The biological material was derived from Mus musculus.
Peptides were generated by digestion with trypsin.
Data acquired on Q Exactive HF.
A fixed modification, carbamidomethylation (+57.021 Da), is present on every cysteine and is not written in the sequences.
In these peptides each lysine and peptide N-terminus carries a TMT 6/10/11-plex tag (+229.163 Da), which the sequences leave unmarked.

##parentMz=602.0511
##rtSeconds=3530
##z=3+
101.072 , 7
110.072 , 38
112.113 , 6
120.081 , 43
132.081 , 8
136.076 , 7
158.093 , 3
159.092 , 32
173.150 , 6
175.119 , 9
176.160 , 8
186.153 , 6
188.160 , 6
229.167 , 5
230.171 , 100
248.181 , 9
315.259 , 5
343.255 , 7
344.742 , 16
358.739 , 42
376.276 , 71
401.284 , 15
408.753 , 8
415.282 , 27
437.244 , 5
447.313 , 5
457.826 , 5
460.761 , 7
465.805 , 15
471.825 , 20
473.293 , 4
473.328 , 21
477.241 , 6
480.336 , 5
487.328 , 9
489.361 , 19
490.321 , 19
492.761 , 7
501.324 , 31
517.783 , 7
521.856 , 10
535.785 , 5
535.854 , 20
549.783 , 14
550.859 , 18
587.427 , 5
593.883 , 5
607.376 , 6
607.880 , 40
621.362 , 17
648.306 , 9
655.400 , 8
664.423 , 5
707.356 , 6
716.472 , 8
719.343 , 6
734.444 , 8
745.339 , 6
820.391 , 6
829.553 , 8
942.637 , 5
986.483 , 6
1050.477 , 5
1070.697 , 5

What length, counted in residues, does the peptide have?
Residues: 9.

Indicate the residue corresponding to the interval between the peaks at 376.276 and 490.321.
Peak-to-peak difference 114.045; matches asparagine (N), residue mass 114.043.

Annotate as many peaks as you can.
376.276 (y1+), 490.321 (y2+), 621.362 (y3+), 734.444 (y4+), 587.427 (b1+), 716.472 (b2+), 358.739 (b2++), 829.553 (b3+), 415.282 (b3++), 942.637 (b4+), 471.825 (b4++), 1070.697 (b5+), 535.854 (b5++), 473.293 (y2-NH3+), 101.072 (immonium Q), 230.171 (tag ion)

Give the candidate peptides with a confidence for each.
KEILQIMNK
Reliability: near certain